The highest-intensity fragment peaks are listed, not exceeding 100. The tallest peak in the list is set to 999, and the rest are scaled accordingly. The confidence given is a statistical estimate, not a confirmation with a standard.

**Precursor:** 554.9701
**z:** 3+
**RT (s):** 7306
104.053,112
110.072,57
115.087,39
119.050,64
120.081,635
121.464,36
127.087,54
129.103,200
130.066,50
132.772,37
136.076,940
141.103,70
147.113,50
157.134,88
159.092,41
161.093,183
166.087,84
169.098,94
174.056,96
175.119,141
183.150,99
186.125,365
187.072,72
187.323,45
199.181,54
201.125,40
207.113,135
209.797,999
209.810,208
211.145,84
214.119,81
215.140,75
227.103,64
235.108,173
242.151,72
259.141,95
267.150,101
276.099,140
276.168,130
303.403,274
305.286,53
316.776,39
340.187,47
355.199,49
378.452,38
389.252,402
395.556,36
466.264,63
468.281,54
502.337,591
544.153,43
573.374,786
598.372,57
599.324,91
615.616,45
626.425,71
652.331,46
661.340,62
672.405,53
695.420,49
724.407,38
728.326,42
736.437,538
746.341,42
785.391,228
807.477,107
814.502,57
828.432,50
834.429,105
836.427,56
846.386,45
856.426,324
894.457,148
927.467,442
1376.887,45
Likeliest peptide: KPEIMADAAYAILTR
Probability correct: 99%
Competing matches: none
Modifications: none
Elemental formula: C74H123N19O22S
Calculated mass: 1661.8811 Da
Matched intensity: 54%
Backbone bonds with an ion: 11 of 14
Protein match: Hydroxysteroid dehydrogenase-like protein 2 (Hsdl2, Q9VB10)
Precursor neutral mass: 1661.888 Da
Fragment assignments: y1+ 175.119, y2+ 276.168, y3+ 389.252, y4+ 502.337, y5+ 573.374, y6+ 736.437, y7+ 807.477, b3+ 355.199, b4+ 468.281, b5+ 599.324, b7+ 785.391, b8+ 856.426, b9+ 927.467, y2-NH3+ 259.141, y3-H2O++ 186.125, b3-H2O++ 169.098, a8+ 828.432, int. AD 187.072, int. AY-CO 207.113, int. LT 215.140, int. PE 227.103, int. AY 235.108, int. PEI 340.187, immonium M 104.053, immonium Y 136.076

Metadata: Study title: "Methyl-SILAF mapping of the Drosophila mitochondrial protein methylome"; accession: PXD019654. organism=Drosophila melanogaster. Digestion: trypsin. Tandem mass spectra were obtained by HCD.